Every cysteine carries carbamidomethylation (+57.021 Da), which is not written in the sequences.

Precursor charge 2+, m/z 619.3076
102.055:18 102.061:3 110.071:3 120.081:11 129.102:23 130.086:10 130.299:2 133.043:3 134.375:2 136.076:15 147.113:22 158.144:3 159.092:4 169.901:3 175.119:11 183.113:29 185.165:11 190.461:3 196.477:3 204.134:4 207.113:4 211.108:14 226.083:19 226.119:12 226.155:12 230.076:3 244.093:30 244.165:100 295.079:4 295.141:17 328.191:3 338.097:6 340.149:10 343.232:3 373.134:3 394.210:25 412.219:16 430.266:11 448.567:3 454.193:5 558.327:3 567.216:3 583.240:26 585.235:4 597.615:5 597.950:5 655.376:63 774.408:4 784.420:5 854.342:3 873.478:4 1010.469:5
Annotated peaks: 147.113 y1 +K, 244.165 y2 +P, 343.232 y3 +V, 430.266 y4 +S, 558.327 y5 +Q, 655.376 y6 +P, 328.191 y6 2+, 784.420 y7 +E, 211.108 b2 +[-17.0265]-QV, 340.149 b3 +E, 454.193 b4 +N, 583.240 b5 +E, 129.102 y1-H2O, 130.086 y1-NH3, 226.155 y2-H2O, 1010.469 y9-NH3, 183.113 a2, 226.083 internal-EN-H2O, 226.119 internal-PQ, 244.093 internal-EN, 373.134 internal-ENE, 412.219 internal-PQSV, 102.055 E immonium
Likeliest peptide: [-17.0265]-QVENEPQSVPK [very high, 99%]
Elemental formula: C53H84N14O20; Calculated monoisotopic mass: 1236.5986 Da; Order not shown by the fragments: Q1-V2

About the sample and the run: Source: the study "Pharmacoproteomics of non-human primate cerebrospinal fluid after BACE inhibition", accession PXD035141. Derived from Macaca mulatta. Recorded for this sample: material: cerebrospinal fluid. Proteolysis was carried out with trypsin. Instrument = Q Exactive; fragmentation = HCD.